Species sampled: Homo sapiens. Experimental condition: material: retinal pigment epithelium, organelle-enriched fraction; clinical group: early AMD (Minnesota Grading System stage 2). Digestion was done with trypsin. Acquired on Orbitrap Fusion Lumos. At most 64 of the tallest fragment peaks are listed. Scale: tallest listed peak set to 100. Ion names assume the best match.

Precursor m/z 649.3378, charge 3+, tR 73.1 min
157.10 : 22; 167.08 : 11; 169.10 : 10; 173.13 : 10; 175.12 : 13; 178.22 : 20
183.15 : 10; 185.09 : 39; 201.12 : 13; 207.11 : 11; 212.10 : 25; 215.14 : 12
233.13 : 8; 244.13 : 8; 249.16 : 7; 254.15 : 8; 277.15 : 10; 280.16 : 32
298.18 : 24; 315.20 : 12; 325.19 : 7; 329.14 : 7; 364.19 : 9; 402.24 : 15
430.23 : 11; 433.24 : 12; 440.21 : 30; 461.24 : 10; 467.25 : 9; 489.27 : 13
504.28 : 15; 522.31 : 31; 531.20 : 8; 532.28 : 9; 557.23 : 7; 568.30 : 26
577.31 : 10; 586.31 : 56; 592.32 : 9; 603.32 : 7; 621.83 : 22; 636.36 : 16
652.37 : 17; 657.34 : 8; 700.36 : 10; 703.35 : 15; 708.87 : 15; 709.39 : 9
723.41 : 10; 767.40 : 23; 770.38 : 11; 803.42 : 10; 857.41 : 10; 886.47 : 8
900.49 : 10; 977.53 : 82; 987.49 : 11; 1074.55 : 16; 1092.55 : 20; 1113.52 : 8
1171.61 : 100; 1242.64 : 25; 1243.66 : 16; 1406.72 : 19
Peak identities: 201.12 is y2-NH3+, 244.13 is b3+, 249.16 is y5-H2O++, 254.15 is int(GVP), 298.18 is y3-NH3+, 315.20 is y3+, 364.19 is int(SIY), 402.24 is y4+, 461.24 is int(PSIY), 532.28 is int(PSIYA), 568.30 is y16+++, 577.31 is y11-H2O++, 586.31 is y11++, 621.83 is y12++, 652.37 is y6+, 703.35 is y13++, 723.41 is y7+, 803.42 is y15++, 886.47 is y8+, 1074.55 is y10+, 1171.61 is y11+, 1242.64 is y12+
Candidate peptides:
- SGVPSIYAPSTYAHLSPAK | very high, 99%
Chemical formula: C89H136N22O27
Theoretical neutral mass: 1944.9945 Da
Mass error: -1.5 ppm
Matched intensity: 39%
Backbone bonds with an ion: 11 of 18
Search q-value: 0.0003
Organism: Homo sapiens
Neutral mass: 1944.992 Da
Residues the ladder does not order: S1-V3, S5-I6, S10-T11, H14-L15, P17-K19